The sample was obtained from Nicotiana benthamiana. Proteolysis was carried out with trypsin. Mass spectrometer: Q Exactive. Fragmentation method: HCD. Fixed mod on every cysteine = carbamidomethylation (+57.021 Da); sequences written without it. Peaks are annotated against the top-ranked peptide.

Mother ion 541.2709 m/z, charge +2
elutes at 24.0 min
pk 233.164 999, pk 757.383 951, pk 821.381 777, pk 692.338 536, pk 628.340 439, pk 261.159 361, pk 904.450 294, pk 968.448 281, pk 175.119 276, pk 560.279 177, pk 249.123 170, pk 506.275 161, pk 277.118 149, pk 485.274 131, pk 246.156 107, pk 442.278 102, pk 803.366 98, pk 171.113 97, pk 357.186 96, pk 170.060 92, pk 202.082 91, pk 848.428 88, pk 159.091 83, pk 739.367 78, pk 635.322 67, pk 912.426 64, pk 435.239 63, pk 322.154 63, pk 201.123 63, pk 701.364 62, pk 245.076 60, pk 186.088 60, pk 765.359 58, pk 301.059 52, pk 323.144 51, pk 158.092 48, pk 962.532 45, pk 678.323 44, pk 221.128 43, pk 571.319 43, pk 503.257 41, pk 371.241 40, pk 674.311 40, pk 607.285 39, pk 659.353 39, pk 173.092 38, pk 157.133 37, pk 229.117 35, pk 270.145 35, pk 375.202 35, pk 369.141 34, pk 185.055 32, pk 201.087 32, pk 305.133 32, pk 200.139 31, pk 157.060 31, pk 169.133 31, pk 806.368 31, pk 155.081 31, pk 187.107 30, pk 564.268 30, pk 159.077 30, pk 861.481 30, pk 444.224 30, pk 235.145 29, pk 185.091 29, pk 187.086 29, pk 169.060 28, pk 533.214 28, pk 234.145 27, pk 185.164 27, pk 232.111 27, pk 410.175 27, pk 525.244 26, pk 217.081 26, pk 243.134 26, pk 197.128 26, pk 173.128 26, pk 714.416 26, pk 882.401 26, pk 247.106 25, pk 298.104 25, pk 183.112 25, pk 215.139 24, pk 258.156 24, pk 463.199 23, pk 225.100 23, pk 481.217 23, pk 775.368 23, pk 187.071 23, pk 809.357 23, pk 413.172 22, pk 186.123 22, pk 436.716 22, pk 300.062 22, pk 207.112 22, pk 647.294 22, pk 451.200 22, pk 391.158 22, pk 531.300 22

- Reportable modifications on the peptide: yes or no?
  Yes. To report: oxidation on M8.

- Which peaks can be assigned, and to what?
  y1 at 175.119; y2 at 322.154; y3 at 435.239; y4 at 506.275; y5 at 635.322; y6 at 692.338; y7 at 821.381; y8 at 968.448; b2 at 261.159; y1-NH3 at 158.092; y2-CH4SO at 258.156; y3-CH4SO at 371.241; y4-CH4SO at 442.278; y5-CH4SO at 571.319; y6-CH4SO at 628.340; y7-CH4SO at 757.383; y7-H2O at 803.366; y8-CH4SO at 904.450; a2 at 233.164; EG-CO internal at 159.077; EG-H2O internal at 169.060; EA-CO internal at 173.092; EG internal at 187.071; EA internal at 201.087; FE-CO internal at 249.123; FE internal at 277.118

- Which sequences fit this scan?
  IFEGEALM[Oxidation]R
Posterior probability: 99%
Other contenders: none